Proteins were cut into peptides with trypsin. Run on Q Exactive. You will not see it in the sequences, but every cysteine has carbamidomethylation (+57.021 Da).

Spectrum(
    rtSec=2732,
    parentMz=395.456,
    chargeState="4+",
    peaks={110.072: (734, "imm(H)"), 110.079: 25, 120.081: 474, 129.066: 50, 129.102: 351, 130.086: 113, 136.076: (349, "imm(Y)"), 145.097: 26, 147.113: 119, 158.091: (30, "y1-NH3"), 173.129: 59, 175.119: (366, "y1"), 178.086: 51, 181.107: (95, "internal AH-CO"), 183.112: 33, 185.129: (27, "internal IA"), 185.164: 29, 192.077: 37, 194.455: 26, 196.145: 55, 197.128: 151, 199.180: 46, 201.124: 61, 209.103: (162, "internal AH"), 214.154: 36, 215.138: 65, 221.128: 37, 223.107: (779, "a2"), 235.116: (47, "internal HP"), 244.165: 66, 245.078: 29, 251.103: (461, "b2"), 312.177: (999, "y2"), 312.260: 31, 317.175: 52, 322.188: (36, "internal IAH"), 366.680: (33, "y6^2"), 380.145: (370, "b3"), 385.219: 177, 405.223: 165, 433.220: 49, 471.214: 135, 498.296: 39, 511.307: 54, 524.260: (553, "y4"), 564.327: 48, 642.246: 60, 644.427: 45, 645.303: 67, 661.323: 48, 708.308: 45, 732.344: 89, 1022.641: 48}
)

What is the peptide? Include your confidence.
1. SYELIQIAHPDHR (very high)

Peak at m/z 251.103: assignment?
The peak at m/z 251.103 is b2: the first 2 residues (SY), charge 1+.

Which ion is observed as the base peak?
The signal at m/z 312.177 corresponds to y2, namely the last 2 residues (HR), charge 1+.

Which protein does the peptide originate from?
Uncharacterized protein LOC409180 isoform X1 (LOC409180, A0A7M7IMH5), residues 452 to 464.